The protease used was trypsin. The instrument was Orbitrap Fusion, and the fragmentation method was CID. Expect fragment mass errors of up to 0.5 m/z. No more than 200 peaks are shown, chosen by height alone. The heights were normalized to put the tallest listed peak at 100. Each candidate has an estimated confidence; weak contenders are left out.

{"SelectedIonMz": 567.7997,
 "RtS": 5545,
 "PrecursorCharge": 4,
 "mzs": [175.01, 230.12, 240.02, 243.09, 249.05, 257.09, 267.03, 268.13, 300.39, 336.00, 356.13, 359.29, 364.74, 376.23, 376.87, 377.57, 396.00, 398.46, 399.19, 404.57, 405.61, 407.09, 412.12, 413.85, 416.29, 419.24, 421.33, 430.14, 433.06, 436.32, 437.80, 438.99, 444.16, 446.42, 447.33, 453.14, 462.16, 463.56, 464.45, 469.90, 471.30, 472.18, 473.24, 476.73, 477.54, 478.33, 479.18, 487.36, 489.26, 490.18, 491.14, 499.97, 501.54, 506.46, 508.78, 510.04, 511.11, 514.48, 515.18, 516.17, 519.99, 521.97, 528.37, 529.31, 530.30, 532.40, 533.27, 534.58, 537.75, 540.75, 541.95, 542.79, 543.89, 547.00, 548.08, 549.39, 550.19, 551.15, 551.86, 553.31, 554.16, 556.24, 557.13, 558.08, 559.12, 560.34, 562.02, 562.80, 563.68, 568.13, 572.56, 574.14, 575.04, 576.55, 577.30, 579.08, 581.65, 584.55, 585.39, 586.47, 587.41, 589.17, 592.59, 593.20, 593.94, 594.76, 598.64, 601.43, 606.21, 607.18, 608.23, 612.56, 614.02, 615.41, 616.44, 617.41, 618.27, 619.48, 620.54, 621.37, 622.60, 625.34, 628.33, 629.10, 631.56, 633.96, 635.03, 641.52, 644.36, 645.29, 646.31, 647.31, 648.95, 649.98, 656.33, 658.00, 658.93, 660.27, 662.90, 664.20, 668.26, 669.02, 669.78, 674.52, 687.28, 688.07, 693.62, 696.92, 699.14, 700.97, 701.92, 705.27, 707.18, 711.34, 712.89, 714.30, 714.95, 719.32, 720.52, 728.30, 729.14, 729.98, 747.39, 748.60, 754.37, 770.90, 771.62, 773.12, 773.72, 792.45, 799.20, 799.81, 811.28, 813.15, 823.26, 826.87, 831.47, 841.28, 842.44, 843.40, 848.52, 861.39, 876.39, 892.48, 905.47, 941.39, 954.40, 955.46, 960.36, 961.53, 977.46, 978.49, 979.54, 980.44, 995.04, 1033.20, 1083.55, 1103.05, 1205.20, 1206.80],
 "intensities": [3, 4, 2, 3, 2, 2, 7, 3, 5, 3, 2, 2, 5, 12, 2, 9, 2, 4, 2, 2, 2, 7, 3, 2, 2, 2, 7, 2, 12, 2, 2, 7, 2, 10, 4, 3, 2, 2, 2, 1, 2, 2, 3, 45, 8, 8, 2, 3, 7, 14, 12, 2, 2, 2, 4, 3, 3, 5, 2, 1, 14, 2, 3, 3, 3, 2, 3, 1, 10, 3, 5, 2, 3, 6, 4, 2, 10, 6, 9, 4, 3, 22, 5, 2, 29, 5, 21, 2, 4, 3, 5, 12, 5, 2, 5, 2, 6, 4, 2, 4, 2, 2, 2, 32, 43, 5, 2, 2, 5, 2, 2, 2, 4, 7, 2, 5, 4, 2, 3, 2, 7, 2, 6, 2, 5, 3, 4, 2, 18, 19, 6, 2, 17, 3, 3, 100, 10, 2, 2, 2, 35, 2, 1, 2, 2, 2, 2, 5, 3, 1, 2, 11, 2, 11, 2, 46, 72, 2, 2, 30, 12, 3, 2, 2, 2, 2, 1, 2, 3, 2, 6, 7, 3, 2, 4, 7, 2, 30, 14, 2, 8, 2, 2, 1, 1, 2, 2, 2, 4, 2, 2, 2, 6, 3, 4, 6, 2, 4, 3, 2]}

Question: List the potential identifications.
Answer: HEYGSPGILEFFHHQLK[TMT6plex]
Certainty: 0.99
Not ruled out: none

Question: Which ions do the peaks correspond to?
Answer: b2 = 267.03; y1 = 376.23; y4++ = 377.57; y5++ = 446.42; y9+++ = 476.73; y2 = 489.26; y6++ = 519.99; b5-H2O = 556.24; b5-H2O 13C = 557.13; b5 = 574.14; b5 13C = 575.04; y7++ = 593.20; y3 = 617.41; y8-H2O++ = 648.95; y8++ = 658.00; y15+++ = 668.26; y16+++ = 711.34; y9++ = 714.30; b7 = 728.30; b7 13C = 729.14; b8 = 841.28; b8 13C = 842.44

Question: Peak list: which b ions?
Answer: b2, b5, b7 and b8.

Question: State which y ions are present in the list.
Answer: y1, y2, y3, y4, y5, y6, y7, y8, y9, y15 and y16.

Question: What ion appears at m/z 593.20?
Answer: The peak at m/z 593.20 is assigned to y7++, which represents the last 7 residues (FFHHQLK), charge 2+.

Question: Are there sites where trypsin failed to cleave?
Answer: None were missed.